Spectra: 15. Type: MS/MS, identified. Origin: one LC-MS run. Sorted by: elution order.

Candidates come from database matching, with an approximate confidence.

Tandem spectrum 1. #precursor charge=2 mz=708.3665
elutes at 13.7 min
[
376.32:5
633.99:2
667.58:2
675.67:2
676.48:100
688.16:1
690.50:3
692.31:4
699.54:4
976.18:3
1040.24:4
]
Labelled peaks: 376.32 y1 +K[+229.1629]
Peptide call: [+229.1629]-EQM[+15.9949]YQDK[+229.1629], probable, 90%
Elemental formula: C55[13C]8H100N12[15N]2O20S; Intensity explained: 4%; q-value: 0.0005

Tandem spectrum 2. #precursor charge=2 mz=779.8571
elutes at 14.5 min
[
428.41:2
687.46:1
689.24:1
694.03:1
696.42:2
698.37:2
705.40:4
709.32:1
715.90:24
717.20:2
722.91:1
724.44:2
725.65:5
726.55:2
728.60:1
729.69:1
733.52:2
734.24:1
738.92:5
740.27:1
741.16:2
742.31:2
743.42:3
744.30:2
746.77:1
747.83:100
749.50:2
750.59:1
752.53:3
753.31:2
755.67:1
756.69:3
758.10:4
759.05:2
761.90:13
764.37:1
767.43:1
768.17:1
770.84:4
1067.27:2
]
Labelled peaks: 705.40 b4, 770.84 parent-H2O++
Peptide call: [+229.1629]-M[+15.9949]DNVTGGM[+15.9949]ETSR, probable, 90%
Elemental formula: C57[13C]4H104N17[15N]O25S2; Intensity explained: 4%; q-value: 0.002

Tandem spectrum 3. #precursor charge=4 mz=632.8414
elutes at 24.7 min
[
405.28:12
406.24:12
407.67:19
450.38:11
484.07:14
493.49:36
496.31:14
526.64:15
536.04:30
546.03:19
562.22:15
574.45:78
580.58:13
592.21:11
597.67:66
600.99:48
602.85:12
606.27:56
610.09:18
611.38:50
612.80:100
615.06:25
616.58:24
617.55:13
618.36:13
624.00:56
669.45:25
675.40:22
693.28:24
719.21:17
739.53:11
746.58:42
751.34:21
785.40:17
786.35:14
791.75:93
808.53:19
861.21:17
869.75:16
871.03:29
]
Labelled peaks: 406.24 y3 +AC[+57.0215]R, 606.27 y5 +TV, 693.28 y6 +S, 808.53 y7 +D, 719.21 y12++, 611.38 b4++, 739.53 b6++ +QE, 861.21 b8++ +QD, 574.45 b8+++, 612.80 b9+++ +D
Peptide call: [+229.1629]-K[+229.1629]FK[+229.1629]EQEQDDSTVAC[+57.0215]R, confident, 99%
Elemental formula: C99[13C]12H181N26[15N]3O35S; Intensity explained: 34%; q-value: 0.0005

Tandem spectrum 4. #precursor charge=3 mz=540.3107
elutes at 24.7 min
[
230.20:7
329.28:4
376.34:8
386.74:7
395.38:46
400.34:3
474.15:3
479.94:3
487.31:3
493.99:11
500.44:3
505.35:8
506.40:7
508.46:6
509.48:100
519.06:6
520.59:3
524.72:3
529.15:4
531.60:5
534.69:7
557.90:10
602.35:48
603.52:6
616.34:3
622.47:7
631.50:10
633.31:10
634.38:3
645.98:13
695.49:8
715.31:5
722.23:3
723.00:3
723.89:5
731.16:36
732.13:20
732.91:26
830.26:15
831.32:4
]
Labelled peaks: 376.34 y1 +K[+229.1629], 505.35 y2 +E, 633.31 y3 +Q, 395.38 y4++ +R, 509.48 y6++ +LD, 645.98 y9++ +ASD, 329.28 b1 +[+229.1629]-V, 400.34 b2 +A, 602.35 b4 +SD, 715.31 b5 +L, 830.26 b6 +D, 493.99 b7++ +R, 622.47 b9++ +QE, 616.34 y3-NH3, 557.90 b8++ or y7-H2O++, 603.52 b4 M+1, 634.38 y3 M+1, 831.32 b6 M+1
Peptide call: [+229.1629]-VASDLDRQEK[+229.1629], confident, 99%
Elemental formula: C63[13C]8H121N17[15N]2O23; Intensity explained: 63%; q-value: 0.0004

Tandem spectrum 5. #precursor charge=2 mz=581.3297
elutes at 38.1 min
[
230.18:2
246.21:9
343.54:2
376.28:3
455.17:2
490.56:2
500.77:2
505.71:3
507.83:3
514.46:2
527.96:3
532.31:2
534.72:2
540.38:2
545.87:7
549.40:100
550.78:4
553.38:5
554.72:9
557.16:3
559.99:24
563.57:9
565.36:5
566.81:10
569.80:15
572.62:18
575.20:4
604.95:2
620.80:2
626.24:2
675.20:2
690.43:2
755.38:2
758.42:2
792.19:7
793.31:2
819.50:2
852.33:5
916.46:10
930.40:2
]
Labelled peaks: 246.21 y2 +AR, 690.43 b4, 916.46 b6 +PE, 572.62 parent-H2O++
Peptide call: [+229.1629]-IM[+15.9949]LSPEAR, probable, 90%
Elemental formula: C47[13C]4H89N12[15N]O15S; Intensity explained: 14%; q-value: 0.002

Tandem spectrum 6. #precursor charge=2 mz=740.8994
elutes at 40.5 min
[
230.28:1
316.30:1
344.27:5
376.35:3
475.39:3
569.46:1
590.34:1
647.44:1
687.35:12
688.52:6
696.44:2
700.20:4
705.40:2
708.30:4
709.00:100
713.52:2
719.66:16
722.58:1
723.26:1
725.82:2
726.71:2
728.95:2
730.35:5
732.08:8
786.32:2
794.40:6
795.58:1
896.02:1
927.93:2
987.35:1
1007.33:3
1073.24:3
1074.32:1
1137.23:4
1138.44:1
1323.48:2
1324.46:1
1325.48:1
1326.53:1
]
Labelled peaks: 376.35 y1 +K[+229.1629], 794.40 y5, 344.27 b1 +[+229.1629]-N, 687.35 b4 +PMD, 732.08 parent-H2O++, 688.52 b4 M+1, 795.58 y5 M+1
Peptide call: [+229.1629]-NPMDM[+15.9949]GTIK[+229.1629], probable, 90%
Elemental formula: C57[13C]8H111N13[15N]2O19S2; Intensity explained: 19%; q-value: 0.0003

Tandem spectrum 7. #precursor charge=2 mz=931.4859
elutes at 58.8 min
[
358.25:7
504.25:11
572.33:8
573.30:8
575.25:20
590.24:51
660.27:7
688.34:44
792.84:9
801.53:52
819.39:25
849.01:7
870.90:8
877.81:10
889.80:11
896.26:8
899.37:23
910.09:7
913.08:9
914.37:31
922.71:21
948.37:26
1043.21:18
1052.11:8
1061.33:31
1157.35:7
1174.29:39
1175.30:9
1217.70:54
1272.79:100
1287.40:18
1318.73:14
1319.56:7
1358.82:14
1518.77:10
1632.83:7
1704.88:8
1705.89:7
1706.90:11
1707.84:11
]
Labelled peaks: 590.24 y5, 819.39 y7 +ND, 948.37 y8 +E, 1061.33 y9 +I, 1174.29 y10 +L, 1287.40 y11 +I, 1358.82 y12 +A, 1518.77 y13 +C[+57.0215], 504.25 b2 +[+229.1629]-NC[+57.0215], 575.25 b3 +A, 688.34 b4 +I, 801.53 b5 +L, 914.37 b6 +I, 1272.79 b9 +END, 358.25 y3-NH3, 572.33 y5-H2O, 573.30 y5-NH3, 896.26 b6-H2O, 660.27 a4, 922.71 parent-H2O++, 1175.30 y10 M+1
Peptide call: [+229.1629]-NC[+57.0215]AILIENDQSISR, confident, 99%
Elemental formula: C74[13C]4H133N22[15N]O27S; Intensity explained: 70%; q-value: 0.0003

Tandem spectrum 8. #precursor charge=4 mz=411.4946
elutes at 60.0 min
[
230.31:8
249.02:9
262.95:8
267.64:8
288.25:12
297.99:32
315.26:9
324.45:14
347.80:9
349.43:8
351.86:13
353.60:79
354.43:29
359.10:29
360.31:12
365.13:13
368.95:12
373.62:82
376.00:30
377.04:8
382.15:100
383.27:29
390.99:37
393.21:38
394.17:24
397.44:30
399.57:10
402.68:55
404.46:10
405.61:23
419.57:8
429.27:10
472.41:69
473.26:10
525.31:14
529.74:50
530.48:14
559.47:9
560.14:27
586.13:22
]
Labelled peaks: 288.25 y2 +LR, 359.10 y3 +A, 560.14 y10++, 373.62 y10+++, 525.31 b3 +[+229.1629]-GTH, 529.74 b8++, 353.60 b8+++, 419.57 y7++ or y11+++, 472.41 y4 or b7++
Peptide call: [+229.1629]-GTHPAIHDILALR, probable, 85%
Elemental formula: C71[13C]4H124N21[15N]O19; Intensity explained: 36%; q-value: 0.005

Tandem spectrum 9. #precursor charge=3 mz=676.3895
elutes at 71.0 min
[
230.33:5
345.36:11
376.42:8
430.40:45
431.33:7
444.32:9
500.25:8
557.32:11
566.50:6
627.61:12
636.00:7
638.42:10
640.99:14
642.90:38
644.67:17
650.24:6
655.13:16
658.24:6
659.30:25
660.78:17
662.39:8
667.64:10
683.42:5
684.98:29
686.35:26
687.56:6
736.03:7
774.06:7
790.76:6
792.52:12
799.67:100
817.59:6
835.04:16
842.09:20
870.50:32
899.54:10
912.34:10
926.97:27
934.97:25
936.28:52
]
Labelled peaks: 430.40 y4, 659.30 y6 +ND, 566.50 y8++ +K[+229.1629]D, 736.03 y11++ +EPI, 792.52 y12++ +I, 842.09 y13++ +V, 345.36 b1 +[+229.1629]-D, 444.32 b2 +V, 557.32 b3 +I, 686.35 b4 +E, 627.61 b7++ +PIK[+229.1629], 684.98 b8++ +D, 799.67 b10++ +ND, 835.04 b11++ +A, 870.50 b12++ +A, 926.97 b13++ +I, 662.39 y10-H2O++, 431.33 y4 M+1
Peptide call: [+229.1629]-DVIEPIK[+229.1629]DNDAAIR, confident, 99%
Elemental formula: C83[13C]8H153N21[15N]2O28; Intensity explained: 58%; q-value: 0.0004

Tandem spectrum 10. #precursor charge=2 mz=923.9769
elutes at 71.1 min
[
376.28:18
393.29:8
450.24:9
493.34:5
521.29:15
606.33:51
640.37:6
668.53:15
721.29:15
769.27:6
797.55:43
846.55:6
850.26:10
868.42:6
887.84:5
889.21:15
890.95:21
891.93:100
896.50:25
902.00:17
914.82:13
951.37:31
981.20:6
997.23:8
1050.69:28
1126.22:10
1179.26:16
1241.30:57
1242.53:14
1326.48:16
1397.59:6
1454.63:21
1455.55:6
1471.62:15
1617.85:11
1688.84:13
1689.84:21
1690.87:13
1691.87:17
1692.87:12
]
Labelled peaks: 376.28 y1 +K[+229.1629], 606.33 y3 +TE, 721.29 y4 +D, 850.26 y5 +E, 951.37 y6 +T, 1050.69 y7 +V, 1179.26 y8 +E, 1326.48 y9 +F, 1397.59 y10 +A, 1454.63 y11 +G, 393.29 b1 +[+229.1629]-Y, 450.24 b2 +G, 521.29 b3 +A, 668.53 b4 +F, 797.55 b5 +E, 896.50 b6 +V, 997.23 b7 +T, 1241.30 b9 +ED, 1471.62 b11 +TE, 493.34 a3, 640.37 a4, 769.27 a5, 868.42 a6, 914.82 parent-H2O++, 1455.55 y11 M+1
Peptide call: [+229.1629]-YGAFEVTEDTEK[+229.1629], confident, 99%
Elemental formula: C77[13C]8H129N15[15N]2O28; Intensity explained: 61%; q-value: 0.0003

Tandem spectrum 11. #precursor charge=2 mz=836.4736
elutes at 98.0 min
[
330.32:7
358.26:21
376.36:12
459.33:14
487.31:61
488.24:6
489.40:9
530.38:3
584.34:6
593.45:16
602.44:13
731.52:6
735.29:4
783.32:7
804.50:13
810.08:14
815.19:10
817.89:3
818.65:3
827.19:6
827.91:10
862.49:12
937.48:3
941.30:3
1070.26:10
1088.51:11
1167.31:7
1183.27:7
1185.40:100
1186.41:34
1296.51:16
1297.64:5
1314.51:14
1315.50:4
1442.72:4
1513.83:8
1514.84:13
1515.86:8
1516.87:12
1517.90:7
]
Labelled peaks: 376.36 y1 +K[+229.1629], 489.40 y2 +L, 602.44 y3 +L, 731.52 y4 +E, 862.49 y5 +M, 1088.51 y7 +PE, 1185.40 y8 +P, 593.45 y8++, 1314.51 y9 +E, 487.31 b2 +[+229.1629]-QE, 810.08 b5 +PPE, 941.30 b6 +M, 1070.26 b7 +E, 1183.27 b8 +L, 1296.51 b9 +L, 330.32 a1, 459.33 a2, 358.26 b1 or y1-H2O, 488.24 b2 M+1, 1186.41 y8 M+1, 1315.50 y9 M+1
Peptide call: [+229.1629]-QEPPEMELLK[+229.1629], confident, 99%
Elemental formula: C69[13C]8H128N14[15N]2O22S; Intensity explained: 75%; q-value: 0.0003

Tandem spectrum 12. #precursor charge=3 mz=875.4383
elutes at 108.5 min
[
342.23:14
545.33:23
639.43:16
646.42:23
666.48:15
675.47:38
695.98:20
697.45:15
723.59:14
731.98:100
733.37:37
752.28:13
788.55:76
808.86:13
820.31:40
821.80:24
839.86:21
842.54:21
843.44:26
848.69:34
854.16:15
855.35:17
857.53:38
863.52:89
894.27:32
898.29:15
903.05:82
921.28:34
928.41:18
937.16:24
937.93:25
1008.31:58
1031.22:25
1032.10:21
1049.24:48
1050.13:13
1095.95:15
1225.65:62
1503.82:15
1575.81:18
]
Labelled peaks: 545.33 y4, 646.42 y5 +T, 733.37 y6 +S, 820.31 y7 +S, 921.28 y8 +T, 1049.24 y9 +Q, 695.98 y12++ +DLI, 808.86 y14++ +PE, 894.27 b6, 1008.31 b7 +N, 675.47 b10++ +PED, 731.98 b11++ +L, 1575.81 b12 +I, 788.55 b12++, 903.05 b14++ +QT, 1225.65 b20++, 666.48 b10-H2O++, 843.44 b13-H2O++, 1095.95 b18-H2O++, 1031.22 b17-H2O++ or y9-H2O, 1050.13 y9 M+1
Peptide call: [+229.1629]-M[+15.9949]LSETSNPEDLIQTSSTEQLR, probable, 90%
Elemental formula: C105[13C]4H183N28[15N]O43S; Intensity explained: 64%; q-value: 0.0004

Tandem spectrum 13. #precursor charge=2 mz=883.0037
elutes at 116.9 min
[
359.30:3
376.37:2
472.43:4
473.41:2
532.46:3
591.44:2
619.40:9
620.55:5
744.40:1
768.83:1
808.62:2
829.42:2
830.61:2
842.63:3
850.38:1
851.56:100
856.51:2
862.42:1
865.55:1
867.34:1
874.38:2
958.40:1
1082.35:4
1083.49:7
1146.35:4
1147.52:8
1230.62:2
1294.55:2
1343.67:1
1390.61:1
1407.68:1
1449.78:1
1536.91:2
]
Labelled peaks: 376.37 y1 +K[+229.1629], 532.46 y3 +GV, 808.62 y5 +M[+15.9949]E, 472.43 b2 +[+229.1629]-EL, 619.40 b3 +F, 591.44 a3, 473.41 b2 M+1, 620.55 b3 M+1
Peptide call: [+229.1629]-ELFPIQM[+15.9949]EGVK[+229.1629], probable, 90%
Elemental formula: C75[13C]8H135N15[15N]2O22S; Intensity explained: 16%; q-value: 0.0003

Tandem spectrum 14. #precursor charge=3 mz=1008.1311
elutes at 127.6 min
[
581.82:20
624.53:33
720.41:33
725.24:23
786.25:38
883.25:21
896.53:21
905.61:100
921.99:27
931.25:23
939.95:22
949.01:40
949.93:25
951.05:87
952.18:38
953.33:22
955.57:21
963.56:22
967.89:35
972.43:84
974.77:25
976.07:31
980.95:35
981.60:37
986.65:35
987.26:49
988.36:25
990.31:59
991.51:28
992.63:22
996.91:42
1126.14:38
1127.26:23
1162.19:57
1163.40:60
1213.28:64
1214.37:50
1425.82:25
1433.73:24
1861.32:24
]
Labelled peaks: 725.24 y7, 951.05 y9 +PE, 1162.19 y11 +PN, 581.82 y11++, 905.61 y16++, 949.01 y17++ +S, 883.25 b5, 1126.14 b7 +EN, 1213.28 b8 +S, 786.25 b11++ +PNF, 931.25 b13++ +C[+57.0215]E, 896.53 y16-H2O++ or y16-NH3++, 939.95 y17-H2O++ or y17-NH3++, 952.18 y9 M+1, 1127.26 b7 M+1, 1214.37 b8 M+1
Peptide call: [+229.1629]-DLVYYENSPNFC[+57.0215]EPNPETGSFGTR, probable, 90%
Elemental formula: C130[13C]4H193N32[15N]O45S; Intensity explained: 45%; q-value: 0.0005

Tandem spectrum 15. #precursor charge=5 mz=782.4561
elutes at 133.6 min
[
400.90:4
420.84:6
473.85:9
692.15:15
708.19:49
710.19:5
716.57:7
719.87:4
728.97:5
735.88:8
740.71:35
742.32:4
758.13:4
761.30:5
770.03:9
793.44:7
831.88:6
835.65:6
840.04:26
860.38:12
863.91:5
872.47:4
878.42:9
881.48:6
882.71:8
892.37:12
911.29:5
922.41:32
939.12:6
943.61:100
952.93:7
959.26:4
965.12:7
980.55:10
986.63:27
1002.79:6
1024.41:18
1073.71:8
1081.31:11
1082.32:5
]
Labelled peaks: 892.37 y13++, 1073.71 y16++ +PHE, 911.29 y19+++ +VQK[+229.1629], 943.61 y20+++ +P, 986.63 y21+++ +E, 1024.41 y22+++ +L, 740.71 b6, 952.93 b8 +VL
Peptide call: [+229.1629]-GLPAGDVLEPVQK[+229.1629]PHEGPGEM[+15.9949]GK[+229.1629]PVVIPK[+229.1629], probable, 90%
Elemental formula: C166[13C]16H299N39[15N]4O48S; Intensity explained: 41%; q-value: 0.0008

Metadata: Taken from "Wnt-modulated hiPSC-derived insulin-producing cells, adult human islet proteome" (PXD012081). The origin of the sample is Homo sapiens. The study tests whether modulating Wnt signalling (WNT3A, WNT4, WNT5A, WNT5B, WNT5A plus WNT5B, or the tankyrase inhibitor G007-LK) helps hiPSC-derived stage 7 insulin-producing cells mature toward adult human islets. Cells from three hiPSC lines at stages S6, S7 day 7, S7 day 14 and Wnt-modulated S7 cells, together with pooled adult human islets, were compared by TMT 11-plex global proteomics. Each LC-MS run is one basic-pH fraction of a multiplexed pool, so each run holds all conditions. Recorded for this sample: run type: fraction series; material: hiPSC-derived pancreatic endocrine cells and adult pancreatic islets (mixed in TMT pool); extract: basic pH reversed-phase peptide fraction. Digestion enzyme: trypsin. Acquisition details: instrument Orbitrap Fusion, fragmentation CID. Fragment masses are of low resolution, good to about 0.5 m/z.